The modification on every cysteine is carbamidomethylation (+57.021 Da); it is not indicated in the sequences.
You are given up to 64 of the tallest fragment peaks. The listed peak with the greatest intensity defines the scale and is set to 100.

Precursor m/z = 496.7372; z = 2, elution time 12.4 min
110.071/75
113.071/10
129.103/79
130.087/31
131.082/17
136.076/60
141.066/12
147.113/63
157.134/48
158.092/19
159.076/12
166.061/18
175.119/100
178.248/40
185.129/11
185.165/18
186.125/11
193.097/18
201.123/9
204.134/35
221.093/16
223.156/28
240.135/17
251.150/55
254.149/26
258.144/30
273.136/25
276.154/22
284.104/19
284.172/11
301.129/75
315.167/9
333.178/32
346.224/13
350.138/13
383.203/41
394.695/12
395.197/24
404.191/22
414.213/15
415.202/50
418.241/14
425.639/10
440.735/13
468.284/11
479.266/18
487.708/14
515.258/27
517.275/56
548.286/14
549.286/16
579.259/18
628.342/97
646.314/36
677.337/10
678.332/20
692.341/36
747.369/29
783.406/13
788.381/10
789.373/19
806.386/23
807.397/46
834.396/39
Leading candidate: GTSTELNDR
Estimated confidence: 0.99
Precursor mass error: +2.8 ppm
Bonds covered: 6 of 8
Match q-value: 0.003
Cleavage: one end was not made by the enzyme
Matched peaks:
* 131.08 = a2
* 141.07 = b2-H2O
* 158.09 = y1-NH3
* 159.08 = b2
* 175.12 = y1
* 404.19 = y3
* 517.28 = y4
* 646.31 = y5
* 747.37 = y6
* 834.40 = y7

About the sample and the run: Sample origin: Moorella thermoacetica ATCC 39073. The sample: strain: ATCC 39073. The proteins were cleaved with trypsin. Recorded with HCD fragmentation (instrument: Orbitrap Fusion Lumos).